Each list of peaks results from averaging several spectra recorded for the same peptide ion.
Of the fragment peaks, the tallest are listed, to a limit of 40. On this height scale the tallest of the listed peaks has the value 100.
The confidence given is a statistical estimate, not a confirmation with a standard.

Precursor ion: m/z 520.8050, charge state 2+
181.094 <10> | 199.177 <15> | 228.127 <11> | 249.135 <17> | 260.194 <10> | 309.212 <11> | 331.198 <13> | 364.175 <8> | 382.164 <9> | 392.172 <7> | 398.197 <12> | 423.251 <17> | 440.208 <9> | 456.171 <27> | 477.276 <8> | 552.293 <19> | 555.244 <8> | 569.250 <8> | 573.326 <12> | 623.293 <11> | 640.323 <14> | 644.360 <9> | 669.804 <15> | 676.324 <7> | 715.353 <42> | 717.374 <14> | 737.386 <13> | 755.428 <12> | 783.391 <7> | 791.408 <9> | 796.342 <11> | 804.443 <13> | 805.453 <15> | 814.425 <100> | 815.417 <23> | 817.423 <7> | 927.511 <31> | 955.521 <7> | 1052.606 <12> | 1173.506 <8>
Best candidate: ILVYEYLK
Confidence: 99%
Modifications: none | Calculated mass: 1039.5954 Da | Matched intensity: 50% | Order not shown by the fragments: L7-K8
Fragment matches: 260.19 (y2), 423.25 (y3), 552.29 (y4), 715.35 (y5), 814.43 (y6), 927.51 (y7), 199.18 (a2), 392.17 (int VYE), 456.17 (int YEY), 555.24 (int VYEY), 569.25 (int YEYL), 815.42 (y6 isotope)

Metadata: Sample source (organism): Zea mays. The fragmentation method was CID.